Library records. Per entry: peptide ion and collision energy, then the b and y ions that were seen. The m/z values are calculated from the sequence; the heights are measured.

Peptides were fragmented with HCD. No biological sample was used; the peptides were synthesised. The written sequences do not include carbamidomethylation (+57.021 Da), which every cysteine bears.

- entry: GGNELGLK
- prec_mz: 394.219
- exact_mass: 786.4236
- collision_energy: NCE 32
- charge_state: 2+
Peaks
115.050 [32] (b2)
147.113 [65] (y1)
229.093 [9] (b3)
260.197 [19] (y2)
317.218 [100] (y3)
358.136 [4] (b4)
430.302 [44] (y4)
559.345 [29] (y5)
673.388 [25] (y6)
730.409 [1] (y7)
END

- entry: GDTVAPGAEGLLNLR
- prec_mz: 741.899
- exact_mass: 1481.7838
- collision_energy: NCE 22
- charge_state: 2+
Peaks
274.103 [4] (b3)
373.172 [11] (b4)
402.246 [3] (y3)
444.209 [36] (b5)
515.330 [2] (y4)
520.298 [38] (y10++)
541.262 [2] (b6)
555.817 [19] (y11++)
605.351 [2] (y12++)
655.875 [2] (y13++)
669.320 [3] (b8)
685.436 [5] (y6)
798.363 [2] (b9)
814.478 [5] (y7)
885.515 [2] (y8)
942.537 [4] (y9)
968.468 [1] (b11)
1039.589 [100] (y10)
1081.552 [1] (b12)
1110.627 [18] (y11)
END

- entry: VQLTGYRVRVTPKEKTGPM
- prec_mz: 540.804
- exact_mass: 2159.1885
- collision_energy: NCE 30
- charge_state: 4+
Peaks
228.134 [12] (b2)
247.111 [5] (y2)
304.133 [1] (y3)
573.651 [1] (y15+++)
607.333 [11] (y16+++)
638.702 [3] (b17+++)
645.028 [100] (y17+++)
662.318 [1] (y6)
687.714 [73] (y18+++)
END

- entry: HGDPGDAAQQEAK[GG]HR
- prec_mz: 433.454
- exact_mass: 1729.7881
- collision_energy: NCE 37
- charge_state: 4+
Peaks
175.119 [23] (y1)
195.088 [16] (b2)
204.087 [3] (b4++)
232.598 [5] (b5++)
277.662 [1] (y3++)
290.112 [1] (b6++)
310.115 [100] (b3)
312.178 [30] (y2)
313.180 [6] (y4++)
377.701 [1] (y5++)
407.167 [7] (b4)
441.731 [1] (y6++)
464.189 [31] (b5)
505.760 [1] (y7++)
541.279 [5] (y8++)
554.316 [17] (y3)
576.797 [2] (y9++)
579.216 [46] (b6)
625.353 [30] (y4)
650.253 [14] (b7)
721.290 [1] (b8)
754.395 [31] (y5)
882.454 [24] (y6)
1010.513 [2] (y7)
END

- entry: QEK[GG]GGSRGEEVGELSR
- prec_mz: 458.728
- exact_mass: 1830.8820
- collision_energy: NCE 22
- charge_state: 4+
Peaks
175.119 [5] (y1)
188.121 [7] (y3++)
252.642 [1] (y4++)
258.108 [3] (b2)
262.151 [29] (y2)
281.153 [14] (y5++)
330.687 [1] (y6++)
375.235 [69] (y3)
391.515 [11] (b10+++)
424.537 [2] (b11+++)
500.246 [2] (b3)
504.278 [29] (y4)
522.247 [2] (b9++)
561.299 [91] (y5)
586.768 [100] (b10++)
614.289 [6] (b5)
636.302 [24] (b11++)
660.367 [4] (y6)
664.813 [27] (b12++)
729.334 [16] (b13++)
END

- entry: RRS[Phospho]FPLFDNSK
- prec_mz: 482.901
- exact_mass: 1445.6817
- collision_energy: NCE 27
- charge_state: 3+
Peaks
147.113 [31] (y1)
157.108 [6] (b2++)
234.145 [18] (y2)
240.608 [87] (b3++)
313.210 [7] (b2)
314.142 [42] (b4++)
348.188 [40] (y3)
362.668 [13] (b5++)
410.714 [34] (y7++)
419.210 [42] (b6++)
463.215 [20] (y4)
480.208 [5] (b3)
484.248 [9] (y8++)
492.744 [16] (b7++)
550.258 [81] (b8++)
607.279 [44] (b9++)
610.283 [56] (y5)
627.276 [26] (b4)
650.795 [19] (b10++)
723.367 [30] (y6)
820.420 [100] (y7)
837.413 [6] (b6)
967.488 [24] (y8)
END

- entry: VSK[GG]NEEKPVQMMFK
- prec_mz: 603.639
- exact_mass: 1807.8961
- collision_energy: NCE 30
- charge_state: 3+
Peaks
147.113 [14] (y1)
187.108 [11] (b2)
294.181 [18] (y2)
425.222 [9] (y3)
429.246 [3] (b3)
440.725 [25] (y7++)
504.772 [7] (y8++)
513.764 [2] (b8++)
543.289 [2] (b4)
556.262 [9] (y4)
563.299 [2] (b9++)
569.293 [6] (y9++)
627.328 [4] (b10++)
633.815 [3] (y10++)
672.331 [4] (b5)
684.321 [16] (y5)
690.836 [28] (y11++)
692.848 [4] (b11++)
758.368 [2] (b12++)
783.389 [21] (y6)
801.374 [8] (b6)
811.905 [38] (y12++)
831.903 [2] (b13++)
855.421 [100] (y13++)
880.442 [64] (y7)
929.469 [3] (b7)
1008.537 [7] (y8)
1137.579 [3] (y9)
1266.622 [3] (y10)
1380.665 [3] (y11)
END

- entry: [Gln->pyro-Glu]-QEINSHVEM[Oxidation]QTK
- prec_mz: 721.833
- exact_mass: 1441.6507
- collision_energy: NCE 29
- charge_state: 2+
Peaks
147.113 [59] (y1)
241.082 [13] (b2)
248.160 [81] (y2)
354.166 [24] (b3)
376.219 [25] (y3)
444.716 [29] (y7++)
460.709 [5] (b8++)
468.209 [10] (b4)
488.232 [42] (y8++)
523.254 [42] (y4)
534.227 [16] (b9++)
545.253 [64] (y9++)
555.241 [29] (b5)
601.795 [33] (y10++)
648.780 [24] (b11++)
652.297 [72] (y5)
692.300 [100] (b6)
751.365 [69] (y6)
791.368 [75] (b7)
888.424 [56] (y7)
920.411 [75] (b8)
975.456 [37] (y8)
1067.446 [41] (b9)
1089.499 [20] (y9)
1195.505 [44] (b10)
1296.552 [19] (b11)
END

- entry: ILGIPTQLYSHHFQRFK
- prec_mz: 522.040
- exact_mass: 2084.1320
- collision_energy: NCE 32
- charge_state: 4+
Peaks
147.113 [3] (y1)
227.175 [26] (b2)
284.197 [29] (b3)
294.181 [1] (y2)
397.281 [13] (b4)
431.738 [15] (y6++)
450.282 [4] (y3)
494.334 [1] (b5)
500.267 [11] (y7++)
531.276 [2] (y12+++)
543.783 [17] (y8++)
563.627 [96] (y13+++)
578.341 [8] (y4)
625.315 [48] (y9++)
681.857 [55] (y10++)
723.440 [3] (b7)
725.409 [21] (y5)
745.886 [40] (y11++)
796.410 [43] (y12++)
844.936 [100] (y13++)
862.468 [17] (y6)
929.989 [3] (y15++)
999.527 [4] (y7)
1086.559 [7] (y8)
1249.623 [4] (y9)
END

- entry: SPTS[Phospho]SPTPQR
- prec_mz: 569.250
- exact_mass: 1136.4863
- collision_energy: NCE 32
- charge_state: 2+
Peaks
175.119 [15] (y1)
185.092 [29] (b2)
286.140 [11] (b3)
299.669 [8] (y5++)
303.178 [2] (y2)
400.230 [47] (y3)
453.138 [3] (b4)
501.278 [12] (y4)
525.734 [46] (y9++)
540.170 [5] (b5)
598.331 [100] (y5)
685.363 [36] (y6)
738.271 [3] (b7)
852.361 [13] (y7)
953.409 [6] (y8)
963.382 [2] (b9)
END

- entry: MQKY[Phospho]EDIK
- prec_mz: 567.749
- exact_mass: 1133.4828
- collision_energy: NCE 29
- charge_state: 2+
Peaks
147.113 [45] (y1)
260.106 [37] (b2)
260.197 [100] (y2)
375.224 [6] (y3)
388.201 [3] (b3)
438.199 [11] (y6++)
502.228 [13] (y7++)
504.266 [4] (y4)
631.231 [10] (b4)
747.296 [36] (y5)
760.274 [6] (b5)
875.300 [54] (b6)
875.391 [62] (y6)
988.385 [16] (b7)
1003.450 [4] (y7)
END

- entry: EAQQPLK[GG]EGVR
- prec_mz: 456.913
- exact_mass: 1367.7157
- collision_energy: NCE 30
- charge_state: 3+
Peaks
175.119 [9] (y1)
201.087 [2] (b2)
274.187 [3] (y2)
329.146 [1] (b3)
331.209 [29] (y3)
351.698 [17] (y5++)
408.240 [6] (y6++)
456.767 [100] (y7++)
457.204 [3] (b4)
460.251 [55] (y4)
554.257 [2] (b5)
702.389 [30] (y5)
815.473 [14] (y6)
912.526 [13] (y7)
END

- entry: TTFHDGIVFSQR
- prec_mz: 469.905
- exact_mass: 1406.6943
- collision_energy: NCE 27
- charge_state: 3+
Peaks
175.119 [3] (y1)
203.103 [4] (b2)
269.143 [11] (y4++)
303.178 [6] (y2)
318.677 [5] (y5++)
330.143 [2] (b6++)
386.685 [2] (b7++)
390.210 [47] (y3)
436.219 [1] (b8++)
487.230 [2] (b4)
529.773 [7] (y9++)
537.278 [100] (y4)
602.257 [3] (b5)
603.307 [9] (y10++)
636.346 [28] (y5)
653.831 [4] (y11++)
659.278 [18] (b6)
772.362 [50] (b7)
806.452 [2] (y7)
871.431 [13] (b8)
921.479 [6] (y8)
END